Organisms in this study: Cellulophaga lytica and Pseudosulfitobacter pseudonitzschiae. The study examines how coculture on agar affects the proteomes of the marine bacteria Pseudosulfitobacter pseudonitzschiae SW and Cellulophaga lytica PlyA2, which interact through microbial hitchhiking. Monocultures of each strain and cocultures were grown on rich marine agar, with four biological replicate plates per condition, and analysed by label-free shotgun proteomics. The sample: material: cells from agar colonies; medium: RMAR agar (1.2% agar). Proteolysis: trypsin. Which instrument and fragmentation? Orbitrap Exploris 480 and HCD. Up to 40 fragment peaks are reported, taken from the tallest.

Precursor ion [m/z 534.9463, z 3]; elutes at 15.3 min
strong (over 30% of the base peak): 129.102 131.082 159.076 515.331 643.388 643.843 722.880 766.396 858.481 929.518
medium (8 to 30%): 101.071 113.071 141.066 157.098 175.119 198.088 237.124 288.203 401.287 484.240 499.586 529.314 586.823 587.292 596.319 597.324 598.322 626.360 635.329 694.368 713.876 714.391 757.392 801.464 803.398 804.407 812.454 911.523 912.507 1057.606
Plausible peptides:
1. ASGTNDKAGSAQNLLR: 99%
Mods: none | Chemical formula: C64H111N23O25 | Intensity explained: 76% | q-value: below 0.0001 | Species: Cellulophaga lytica
Fragment matches: 175.119 [y1], 288.203 [y2], 401.287 [y3], 515.331 [y4], 643.388 [y5], 801.464 [y7], 858.481 [y8], 929.518 [y9], 1057.606 [y10], 529.314 [y10(2+)], 586.823 [y11(2+)], 643.843 [y12(2+)], 694.368 [y13(2+)], 722.880 [y14(2+)], 766.396 [y15(2+)], 159.076 [b2], 626.360 [y5-17], 635.329 [y12-17(2+)], 713.876 [y14-18(2+)], 757.392 [y15-18(2+)], 141.066 [b2-18], 198.088 [b3-18], 131.082 [a2], 101.071 [immonium Q]